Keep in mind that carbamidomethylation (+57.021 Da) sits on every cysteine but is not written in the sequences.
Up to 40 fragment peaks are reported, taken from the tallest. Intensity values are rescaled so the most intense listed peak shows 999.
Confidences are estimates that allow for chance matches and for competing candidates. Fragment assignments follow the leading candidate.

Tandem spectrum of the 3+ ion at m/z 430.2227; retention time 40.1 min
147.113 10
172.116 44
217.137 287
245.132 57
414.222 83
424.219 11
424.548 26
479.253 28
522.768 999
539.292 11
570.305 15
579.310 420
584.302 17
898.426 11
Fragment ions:
y1+: 147.113
y7++: 479.253
y8++: 522.768
y9++: 579.310
b2+: 245.132
y9-H2O++: 570.305
a2+: 217.137
p-H2O+++: 424.219
p-NH3+++: 424.548
Peptide: MISFIRSFCK (90%)
Mods: only the fixed ones
Bonds covered: 4 of 9
Neutral mass: 1287.646 Da
Order not shown by the fragments: F4-C9

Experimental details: Experimental condition: run type: standard. The technique used to fragment the peptides was HCD. These are synthetic peptides, not a digest.